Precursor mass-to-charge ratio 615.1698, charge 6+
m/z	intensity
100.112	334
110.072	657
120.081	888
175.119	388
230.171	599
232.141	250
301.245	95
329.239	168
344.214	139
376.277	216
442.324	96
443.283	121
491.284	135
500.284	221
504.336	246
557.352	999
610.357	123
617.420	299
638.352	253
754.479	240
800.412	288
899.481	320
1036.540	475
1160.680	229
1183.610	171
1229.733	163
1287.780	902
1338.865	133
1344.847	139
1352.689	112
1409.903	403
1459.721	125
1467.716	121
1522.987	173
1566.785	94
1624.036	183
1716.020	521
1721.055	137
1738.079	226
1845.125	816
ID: [TMT6plex]-NVNNEVHFFENNNFNTIANK[TMT6plex]LHLQK[TMT6plex]
How sure: very strong, 99%
PTMs: a TMT 6/10/11-plex tag on the N-terminus, a TMT 6/10/11-plex tag on K20 and a TMT 6/10/11-plex tag on K25 | Elemental formula: C157[13C]12H260N43[15N]3O46 | Calculated mass: 3684.9733 Da | Share of listed intensity explained: 50% | Bond coverage: 16 of 24 | From protein: Eukaryotic translation initiation factor 2A (EIF2A, Q9BY44) | Organism: Homo sapiens | Measured neutral mass: 3684.975 Da
Fragment assignments:
100.112	334	none
110.072	657	imm H
120.081	888	imm F
175.119	388	none
230.171	599	tag ion
232.141	250	none
301.245	95	none
329.239	168	none
344.214	139	b1
376.277	216	y1
442.324	96	none
443.283	121	b2
491.284	135	none
500.284	221	none
504.336	246	y2
557.352	999	none
610.357	123	none
617.420	299	y3
638.352	253	none
754.479	240	y4
800.412	288	b5
899.481	320	b6
1036.540	475	b7
1160.680	229	none
1183.610	171	b8
1229.733	163	none
1287.780	902	none
1338.865	133	y7
1344.847	139	none
1352.689	112	none
1409.903	403	y8
1459.721	125	b10
1467.716	121	none
1522.987	173	y9
1566.785	94	none
1624.036	183	y10
1716.020	521	none
1721.055	137	y11-NH3
1738.079	226	y11
1845.125	816	none

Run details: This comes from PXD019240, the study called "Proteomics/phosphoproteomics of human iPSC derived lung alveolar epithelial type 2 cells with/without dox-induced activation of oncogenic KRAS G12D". The material is from Homo sapiens. Recorded for this sample: strain: iPSC line with NKX2-1 GFP and SFTPC tdTomato reporters; material: iPSC-derived alveolar epithelial type 2 cells; genotype: doxycycline-inducible KRAS G12D in AAVS1; extract: whole proteome; tmt mix: doxycycline vs vehicle. The proteins had been digested by trypsin. The spectra were recorded on Q Exactive HF-X. Fragment peaks have been charge-reduced to 1+ wherever their charge could be determined.